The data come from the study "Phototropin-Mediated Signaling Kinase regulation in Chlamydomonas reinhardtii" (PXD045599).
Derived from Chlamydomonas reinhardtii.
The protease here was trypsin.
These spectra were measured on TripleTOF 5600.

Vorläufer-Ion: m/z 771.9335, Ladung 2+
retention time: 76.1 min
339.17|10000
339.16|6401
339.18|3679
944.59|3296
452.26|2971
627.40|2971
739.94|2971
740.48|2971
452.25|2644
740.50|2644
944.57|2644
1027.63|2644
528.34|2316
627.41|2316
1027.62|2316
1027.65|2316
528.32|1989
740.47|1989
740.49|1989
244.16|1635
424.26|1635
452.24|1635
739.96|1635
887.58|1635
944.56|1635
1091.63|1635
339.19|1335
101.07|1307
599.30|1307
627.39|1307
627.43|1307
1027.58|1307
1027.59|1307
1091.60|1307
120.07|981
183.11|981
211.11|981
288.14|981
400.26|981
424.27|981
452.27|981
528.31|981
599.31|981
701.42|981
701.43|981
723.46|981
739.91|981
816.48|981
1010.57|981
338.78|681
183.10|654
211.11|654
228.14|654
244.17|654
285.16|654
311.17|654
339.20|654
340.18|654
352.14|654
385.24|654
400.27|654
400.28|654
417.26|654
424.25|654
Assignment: (pyro)-QVQIM(ox)GFLVQRPK
Estimated probability: 99%
Modifications: cyclisation to pyroglutamate on the N-terminus and oxidation on M5; Calculated monoisotopic mass: 1541.8388 Da; Matched intensity: 31%; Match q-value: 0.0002; Neutral mass: 1541.852 Da
Identified fragments:
244.16	y2
400.26	y3
528.32	y4
627.40	y5
740.48	y6
944.57	y8
1091.60	y9
211.11	b2
339.17	b3
452.25	b4
599.30	b5
723.46	y6-NH3
183.11	a2
311.17	a3
424.26	a4